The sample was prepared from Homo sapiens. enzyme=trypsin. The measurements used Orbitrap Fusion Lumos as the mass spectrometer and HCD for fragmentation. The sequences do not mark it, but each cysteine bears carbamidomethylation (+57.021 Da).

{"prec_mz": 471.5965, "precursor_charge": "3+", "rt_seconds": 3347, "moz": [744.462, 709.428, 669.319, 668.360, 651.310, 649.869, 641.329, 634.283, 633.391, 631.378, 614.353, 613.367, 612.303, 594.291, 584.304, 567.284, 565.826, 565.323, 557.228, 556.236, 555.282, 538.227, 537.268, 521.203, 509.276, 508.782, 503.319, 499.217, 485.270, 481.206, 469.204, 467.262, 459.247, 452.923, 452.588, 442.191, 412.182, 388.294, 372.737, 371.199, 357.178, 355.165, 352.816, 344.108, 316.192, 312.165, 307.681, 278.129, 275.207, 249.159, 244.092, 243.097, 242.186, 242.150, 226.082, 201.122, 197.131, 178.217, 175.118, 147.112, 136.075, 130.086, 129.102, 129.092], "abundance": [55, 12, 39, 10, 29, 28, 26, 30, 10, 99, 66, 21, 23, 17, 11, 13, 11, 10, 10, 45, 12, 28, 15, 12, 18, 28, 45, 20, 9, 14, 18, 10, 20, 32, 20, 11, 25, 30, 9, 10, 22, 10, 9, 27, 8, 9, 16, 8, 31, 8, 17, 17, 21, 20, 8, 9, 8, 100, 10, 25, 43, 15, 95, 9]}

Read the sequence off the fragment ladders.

The precursor ion (m/z 471.5965, charge 3+) has a neutral mass of 1411.768 Da.

y series, read from the C-terminus, starting from water plus a proton (19.018):
y1 147.112: +128.094 = K
y2 275.207: +128.095 = K
y3 388.294: +113.087 = L/I
y4 503.319: +115.025 = D
y5 631.378: +128.059 = Q
y6 744.462: +113.084 = L/I
Step from the last y ion to MH+: 668.31 = residues not identified by this step

b-ion ladder, read starting at the N-terminus, from a single proton (1.007):
b ion 469.204: +468.197 = residues not identified by this step
b ion 556.236: +87.032 = S
b ion 669.319: +113.083 = L/I

The steps fix <gap 468.197>SLLQDLKK, where a mass stands for residues that they leave open. Mass does not tell L from I, so L stands for either.

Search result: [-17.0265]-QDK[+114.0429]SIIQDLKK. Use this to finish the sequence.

468.197 Da is [-17.0265]-QDK[+114.0429], whose residues add up to 468.197.
Whole peptide: calculated 1411.767 Da, measured 1411.768.

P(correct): 99%
What each peak is:
y1: 147.112
y2: 275.207
y3: 388.294
y4: 503.319
y5: 631.378
y5++: 316.192
y6: 744.462
y6++: 372.737
b3: 469.204
b4: 556.236
b5: 669.319
y1-H2O: 129.102
y1-NH3: 130.086
y5-H2O: 613.367
y5-NH3: 614.353
y5-NH3++: 307.681
b4-H2O: 538.227
b5-H2O: 651.310
a5: 641.329
int. IQD: 357.178
int. QDLK: 485.270